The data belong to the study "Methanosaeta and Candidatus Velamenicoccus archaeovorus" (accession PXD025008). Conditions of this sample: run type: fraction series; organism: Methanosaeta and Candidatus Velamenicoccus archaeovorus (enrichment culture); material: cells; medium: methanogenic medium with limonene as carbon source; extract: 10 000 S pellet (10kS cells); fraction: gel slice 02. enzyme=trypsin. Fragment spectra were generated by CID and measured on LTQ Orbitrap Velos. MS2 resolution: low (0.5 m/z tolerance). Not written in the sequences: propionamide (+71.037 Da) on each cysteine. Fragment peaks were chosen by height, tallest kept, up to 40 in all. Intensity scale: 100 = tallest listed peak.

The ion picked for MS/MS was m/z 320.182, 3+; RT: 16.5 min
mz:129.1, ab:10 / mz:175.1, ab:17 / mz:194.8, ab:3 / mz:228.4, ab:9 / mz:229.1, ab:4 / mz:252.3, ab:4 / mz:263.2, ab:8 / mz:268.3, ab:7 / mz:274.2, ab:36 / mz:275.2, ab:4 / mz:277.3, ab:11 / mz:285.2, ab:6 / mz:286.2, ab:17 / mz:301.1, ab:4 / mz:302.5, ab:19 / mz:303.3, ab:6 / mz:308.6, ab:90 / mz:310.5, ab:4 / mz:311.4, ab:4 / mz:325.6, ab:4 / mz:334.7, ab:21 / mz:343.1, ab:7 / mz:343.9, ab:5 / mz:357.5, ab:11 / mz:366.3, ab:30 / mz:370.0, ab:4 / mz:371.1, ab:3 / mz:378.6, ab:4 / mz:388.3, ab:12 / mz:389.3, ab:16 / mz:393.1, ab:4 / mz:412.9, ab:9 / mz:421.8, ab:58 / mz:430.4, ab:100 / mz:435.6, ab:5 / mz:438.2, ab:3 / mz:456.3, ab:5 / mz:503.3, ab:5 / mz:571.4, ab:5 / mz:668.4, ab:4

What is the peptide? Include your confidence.
  VKIDDNVR [secure, 99%]

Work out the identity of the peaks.
y1 175.1; y2 274.2; y3 388.3; y4 503.3; y4^2+ 252.3; y6^2+ 366.3; y7^2+ 430.4; b4 456.3; b5 571.4; b5^2+ 286.2; b5-18^2+ 277.3